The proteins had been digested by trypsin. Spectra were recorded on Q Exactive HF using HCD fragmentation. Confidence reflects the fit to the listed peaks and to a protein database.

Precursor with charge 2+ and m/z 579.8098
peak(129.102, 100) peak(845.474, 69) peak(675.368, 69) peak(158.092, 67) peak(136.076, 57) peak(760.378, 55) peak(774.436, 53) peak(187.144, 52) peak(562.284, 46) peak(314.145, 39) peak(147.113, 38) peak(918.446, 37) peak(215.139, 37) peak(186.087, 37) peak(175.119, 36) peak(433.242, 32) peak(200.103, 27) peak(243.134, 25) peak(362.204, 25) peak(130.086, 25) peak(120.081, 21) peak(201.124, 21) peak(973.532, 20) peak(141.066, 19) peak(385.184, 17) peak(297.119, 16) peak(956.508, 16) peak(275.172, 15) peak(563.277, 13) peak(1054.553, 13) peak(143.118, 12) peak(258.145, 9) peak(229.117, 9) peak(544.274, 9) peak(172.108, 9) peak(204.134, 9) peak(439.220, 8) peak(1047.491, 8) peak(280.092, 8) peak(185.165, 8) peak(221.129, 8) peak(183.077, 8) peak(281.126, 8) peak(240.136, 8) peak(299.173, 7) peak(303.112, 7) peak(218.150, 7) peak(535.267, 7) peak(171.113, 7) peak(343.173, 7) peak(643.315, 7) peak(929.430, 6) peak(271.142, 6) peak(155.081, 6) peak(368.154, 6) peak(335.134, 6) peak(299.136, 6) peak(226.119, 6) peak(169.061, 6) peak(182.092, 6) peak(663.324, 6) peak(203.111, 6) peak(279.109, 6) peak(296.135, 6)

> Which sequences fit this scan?
NAQAVIEASGAK
How sure: firm, 99%

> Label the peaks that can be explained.
y1+ (147.113), y2+ (218.150), y3+ (275.172), y4+ (362.204), y5+ (433.242), y6+ (562.284), y7+ (675.368), y8+ (774.436), y9+ (845.474), y10+ (973.532), b2+ (186.087), b3+ (314.145), b4+ (385.184), y1-H2O+ (129.102), y1-NH3+ (130.086), y2-NH3+ (201.124), y3-NH3+ (258.145), y6-H2O+ (544.274), y10-NH3+ (956.508), b2-NH3+ (169.061), b3-H2O+ (296.135), b3-NH3+ (297.119), b4-NH3+ (368.154), a2+ (158.092), int(AV-CO) (143.118), int(AV) (171.113), int(AQ-CO) (172.108), int(AQ) (200.103), int(IE-CO) (215.139), int(IE) (243.134), int(AQA) (271.142), int(QAV) (299.173)